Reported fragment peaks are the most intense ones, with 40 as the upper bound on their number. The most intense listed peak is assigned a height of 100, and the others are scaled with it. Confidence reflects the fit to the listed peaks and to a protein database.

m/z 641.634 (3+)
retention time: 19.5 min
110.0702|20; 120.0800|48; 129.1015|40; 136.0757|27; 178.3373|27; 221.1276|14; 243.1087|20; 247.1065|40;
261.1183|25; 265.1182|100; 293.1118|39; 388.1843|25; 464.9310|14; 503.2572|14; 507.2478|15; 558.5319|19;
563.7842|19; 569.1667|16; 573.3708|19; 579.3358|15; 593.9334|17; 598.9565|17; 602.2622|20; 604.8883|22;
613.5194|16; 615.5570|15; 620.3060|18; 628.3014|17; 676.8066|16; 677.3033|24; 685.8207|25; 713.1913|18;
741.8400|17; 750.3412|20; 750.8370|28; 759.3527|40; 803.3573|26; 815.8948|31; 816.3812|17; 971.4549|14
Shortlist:
- EYLFDTHTLGNENKQN, probability 90%
Elemental formula: C83H123N23O30 | Intensity explained: 56% | Neutral mass: 1921.880 Da | Order not fixed by the main ion series: E1-Y2, T6-L9, G10-E12, N13-K14, Q15-N16
Fragment assignments: 110.0702 immonium H, 120.0800 immonium F, 136.0757 immonium Y, 243.1087 y2-H2O, 261.1183 y2, 265.1182 a2, 293.1118 b2, 388.1843 b3-H2O, 503.2572 y4, 628.3014 y11^2, 676.8066 y12-H2O^2, 677.3033 y12-NH3^2, 685.8207 y12^2, 750.3412 y13-H2O^2, 750.8370 y13-NH3^2, 759.3527 y13^2, 803.3573 y7, 815.8948 y14^2

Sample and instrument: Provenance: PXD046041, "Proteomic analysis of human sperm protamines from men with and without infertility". Material from Homo sapiens was analysed. Experimental condition: material: sperm; extract: acid-extracted protamines, gel bands of protamine 1 and 2. Protease: trypsin. These spectra were measured on Orbitrap Fusion Lumos.